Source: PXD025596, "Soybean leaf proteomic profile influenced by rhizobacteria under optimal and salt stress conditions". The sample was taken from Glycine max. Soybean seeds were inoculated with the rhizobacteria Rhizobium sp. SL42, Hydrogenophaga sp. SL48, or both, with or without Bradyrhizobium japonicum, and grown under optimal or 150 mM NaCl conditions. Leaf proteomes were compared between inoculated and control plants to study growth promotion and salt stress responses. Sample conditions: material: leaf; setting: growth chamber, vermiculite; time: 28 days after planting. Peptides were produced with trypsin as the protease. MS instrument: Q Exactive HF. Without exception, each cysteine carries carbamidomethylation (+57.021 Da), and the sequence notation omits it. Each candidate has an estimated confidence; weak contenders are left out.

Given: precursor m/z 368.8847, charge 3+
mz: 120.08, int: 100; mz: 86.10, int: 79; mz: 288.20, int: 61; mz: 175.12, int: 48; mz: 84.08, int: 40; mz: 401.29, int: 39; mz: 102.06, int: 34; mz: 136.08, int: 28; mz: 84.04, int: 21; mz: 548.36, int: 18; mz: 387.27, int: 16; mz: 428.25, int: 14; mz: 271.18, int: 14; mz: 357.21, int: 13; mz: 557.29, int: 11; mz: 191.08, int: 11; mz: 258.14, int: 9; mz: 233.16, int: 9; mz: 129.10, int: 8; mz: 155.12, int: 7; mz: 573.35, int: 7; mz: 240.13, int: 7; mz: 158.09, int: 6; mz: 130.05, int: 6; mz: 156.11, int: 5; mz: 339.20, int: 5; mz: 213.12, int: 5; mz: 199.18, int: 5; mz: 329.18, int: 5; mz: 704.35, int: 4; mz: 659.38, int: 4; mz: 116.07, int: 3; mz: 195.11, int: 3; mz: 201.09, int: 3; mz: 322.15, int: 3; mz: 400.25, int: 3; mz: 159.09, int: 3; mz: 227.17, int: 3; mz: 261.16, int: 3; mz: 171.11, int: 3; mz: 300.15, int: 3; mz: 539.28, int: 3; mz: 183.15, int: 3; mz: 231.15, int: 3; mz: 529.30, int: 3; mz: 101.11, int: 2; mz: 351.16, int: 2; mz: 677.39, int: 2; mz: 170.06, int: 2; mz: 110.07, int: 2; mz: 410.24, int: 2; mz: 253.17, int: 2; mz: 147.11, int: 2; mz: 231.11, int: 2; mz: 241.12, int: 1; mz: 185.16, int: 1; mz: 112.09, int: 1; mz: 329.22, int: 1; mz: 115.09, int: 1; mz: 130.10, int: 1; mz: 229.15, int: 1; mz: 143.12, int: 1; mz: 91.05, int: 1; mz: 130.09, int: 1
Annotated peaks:
175.12,y1 +R
288.20,y2 +L
401.29,y3 +I
548.36,y4 +F
339.20,y5^2 +E
258.14,b2 +KE
357.21,b3 +V
428.25,b4 +A
557.29,b5 +E
704.35,b6 +F
158.09,y1-17
271.18,y2-17
240.13,b2-18
241.12,b2-17
410.24,b4-18
539.28,b5-18
101.11,a1
329.22,a3
400.25,a4
529.30,a5
143.12,internal VA-28
171.11,internal VA
199.18,internal IL-28
201.09,internal AE
227.17,internal IL
233.16,internal FI-28
261.16,internal FI
300.15,internal EVA
84.04,Imm-E-18
84.08,Imm-K-17
86.10,Imm-L/I
102.06,Imm-E
112.09,Imm-R-17
120.08,Imm-F
Leading candidate: KEVAEFILR
Probability: 99%
Modified residues: none; Calculated monoisotopic mass: 1103.6339 Da; Mass error: -1.5 ppm; Explained intensity: 80%; Cleavages seen: 7 of 8